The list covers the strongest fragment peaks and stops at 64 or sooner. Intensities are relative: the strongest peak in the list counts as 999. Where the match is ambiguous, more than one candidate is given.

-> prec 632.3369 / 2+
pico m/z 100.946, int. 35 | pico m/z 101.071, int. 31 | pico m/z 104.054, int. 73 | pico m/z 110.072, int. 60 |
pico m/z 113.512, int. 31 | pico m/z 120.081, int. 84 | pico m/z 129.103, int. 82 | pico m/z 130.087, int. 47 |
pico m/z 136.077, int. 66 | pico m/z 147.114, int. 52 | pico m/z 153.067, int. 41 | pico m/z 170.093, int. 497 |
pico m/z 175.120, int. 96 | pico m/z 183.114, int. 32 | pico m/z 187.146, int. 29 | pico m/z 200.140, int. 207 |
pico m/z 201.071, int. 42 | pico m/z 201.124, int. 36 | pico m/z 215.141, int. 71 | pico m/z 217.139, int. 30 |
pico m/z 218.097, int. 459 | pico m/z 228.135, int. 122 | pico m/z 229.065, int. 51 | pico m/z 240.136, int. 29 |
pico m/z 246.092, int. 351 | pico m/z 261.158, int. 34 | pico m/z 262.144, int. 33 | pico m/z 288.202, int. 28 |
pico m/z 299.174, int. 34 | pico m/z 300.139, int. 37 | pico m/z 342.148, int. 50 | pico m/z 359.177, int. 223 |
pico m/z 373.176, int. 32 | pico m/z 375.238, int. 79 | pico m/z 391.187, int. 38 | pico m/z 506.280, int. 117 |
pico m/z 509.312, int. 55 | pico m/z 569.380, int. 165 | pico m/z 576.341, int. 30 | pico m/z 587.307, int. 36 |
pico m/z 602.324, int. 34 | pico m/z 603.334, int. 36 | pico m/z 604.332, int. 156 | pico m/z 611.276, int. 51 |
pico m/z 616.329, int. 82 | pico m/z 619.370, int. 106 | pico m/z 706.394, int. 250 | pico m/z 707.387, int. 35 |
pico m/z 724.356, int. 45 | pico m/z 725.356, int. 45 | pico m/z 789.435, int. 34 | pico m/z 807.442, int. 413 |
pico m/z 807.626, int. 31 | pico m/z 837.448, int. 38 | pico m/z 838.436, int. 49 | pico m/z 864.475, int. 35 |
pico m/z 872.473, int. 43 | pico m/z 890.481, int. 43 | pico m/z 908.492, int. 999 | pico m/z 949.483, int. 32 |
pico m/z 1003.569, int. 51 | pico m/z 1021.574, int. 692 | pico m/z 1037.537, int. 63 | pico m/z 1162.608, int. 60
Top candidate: NLAQLLGYEN(+0.98)K
P(correct): 80%
Fragment matches: y1 147.114, y2 262.144, y3 391.187, y5 611.276, y6 724.356, y7 837.448, b2 228.135, b3 299.174, y1-H2O 129.103, y1-NH3 130.087, y3-H2O 373.176, a2 200.140, imm(Q) 101.071, imm(Y) 136.077

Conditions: The sample was sourced from Saccharomyces cerevisiae. Conditions of this sample: material: mitochondria; genotype: fmp40 deletion; method: Orbitrap Exploris 480, DDA positive mode. The digesting enzyme was trypsin. Spectra were acquired by HCD fragmentation.